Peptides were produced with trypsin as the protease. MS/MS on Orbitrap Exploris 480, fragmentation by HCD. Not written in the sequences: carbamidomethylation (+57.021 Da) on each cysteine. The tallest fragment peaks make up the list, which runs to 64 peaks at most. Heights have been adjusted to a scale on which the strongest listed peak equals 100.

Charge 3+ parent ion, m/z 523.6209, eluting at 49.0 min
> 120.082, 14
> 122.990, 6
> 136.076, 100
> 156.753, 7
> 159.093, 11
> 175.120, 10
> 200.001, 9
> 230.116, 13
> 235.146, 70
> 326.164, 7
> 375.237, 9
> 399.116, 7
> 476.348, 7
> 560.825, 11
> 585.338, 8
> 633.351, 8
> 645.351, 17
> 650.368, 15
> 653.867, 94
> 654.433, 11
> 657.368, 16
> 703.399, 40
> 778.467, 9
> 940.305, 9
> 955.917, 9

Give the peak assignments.
- 175.120: y1
- 375.237: y3
- 650.368: y5
- 778.467: y6
- 560.825: y8^2
- 653.867: y9^2
- 703.399: y10^2
- 645.351: b9-H2O^2
- 235.146: a2
- 657.368: internal WRWK
- 120.082: immonium F
- 136.076: immonium Y
- 159.093: immonium W

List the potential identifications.
  YVWRWKQFLSR	secure

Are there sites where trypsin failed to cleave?
Missed cleavages: 2; C-terminal to R4 and K6.

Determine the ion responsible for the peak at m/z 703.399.
What appears at m/z 703.399 is y10^2, namely the last 10 residues (VWRWKQFLSR), charge 2+.